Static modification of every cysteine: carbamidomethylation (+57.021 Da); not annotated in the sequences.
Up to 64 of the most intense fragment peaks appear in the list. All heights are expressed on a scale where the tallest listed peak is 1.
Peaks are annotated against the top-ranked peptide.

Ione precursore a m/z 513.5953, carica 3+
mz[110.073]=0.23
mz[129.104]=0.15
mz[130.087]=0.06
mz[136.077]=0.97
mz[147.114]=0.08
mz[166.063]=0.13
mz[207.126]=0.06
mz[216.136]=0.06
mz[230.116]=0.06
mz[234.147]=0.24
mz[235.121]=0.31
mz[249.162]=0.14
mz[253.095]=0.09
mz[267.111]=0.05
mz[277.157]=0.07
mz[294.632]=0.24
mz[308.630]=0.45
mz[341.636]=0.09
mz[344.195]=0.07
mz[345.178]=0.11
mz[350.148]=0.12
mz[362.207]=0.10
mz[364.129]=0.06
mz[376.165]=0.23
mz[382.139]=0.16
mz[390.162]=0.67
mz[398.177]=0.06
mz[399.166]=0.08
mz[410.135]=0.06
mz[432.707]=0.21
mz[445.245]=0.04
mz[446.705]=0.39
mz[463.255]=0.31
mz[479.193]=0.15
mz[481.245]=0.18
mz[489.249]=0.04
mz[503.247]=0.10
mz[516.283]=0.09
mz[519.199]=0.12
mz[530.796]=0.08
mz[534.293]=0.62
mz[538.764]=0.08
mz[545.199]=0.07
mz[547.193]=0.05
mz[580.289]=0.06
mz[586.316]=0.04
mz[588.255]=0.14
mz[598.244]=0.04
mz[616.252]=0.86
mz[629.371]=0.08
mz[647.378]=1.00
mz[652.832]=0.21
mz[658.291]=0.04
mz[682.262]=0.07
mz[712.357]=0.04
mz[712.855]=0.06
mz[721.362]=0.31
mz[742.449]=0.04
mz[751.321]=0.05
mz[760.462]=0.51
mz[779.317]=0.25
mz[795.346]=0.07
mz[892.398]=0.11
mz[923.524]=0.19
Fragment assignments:
y6 647.378
imm Y 136.077
b5 616.252
b6++ 390.162
y5 534.293
y7 760.462
b5++ 308.630
b7++ 446.705
b2 235.121
y12++ 721.362
y4 463.255
b6 779.317
y2 234.147
imm H 110.073
y11++ 652.832
y8 923.524
y12+++ 481.245
int HDE 382.139
b4 479.193
y1-H2O 129.104
a5 588.255
int YL-CO 249.162
b3 350.148
int HDEH 519.199
b7 892.398
y3-NH3 345.178
y3 362.207
b8++ 503.247
y5-H2O 516.283
int HD 253.095
y1 147.114
b9++ 538.764
y9++ 530.796
y6-H2O 629.371
int YL 277.157
y3-H2O 344.195
y2-H2O 216.136
int TQ 230.116
b10-H2O++ 580.289
y1-NH3 130.087
int HDE-H2O 364.129
y12-NH3++ 712.855
a2 207.126
int EH 267.111
a6 751.321
b5-H2O 598.244
y10-H2O++ 586.316
y12-H2O++ 712.357
y7-H2O 742.449
y4-H2O 445.245
Best candidate: PHDEHYLLATQSK
Reliability: 99%
Not ruled out: none
Modifications: none | Elemental formula: C68H103N19O22 | Precursor mass error: +7.5 ppm | Share of listed intensity explained: 88% | Bonds covered: 12 of 12 | Protein match: Actin-related protein 8 (ACTR8, Q9H981) | Residues: 419-431 | Protein's organism: Homo sapiens | Order taken from the database: none

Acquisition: In terms of species, the sample is from Homo sapiens. The method of fragmentation was HCD.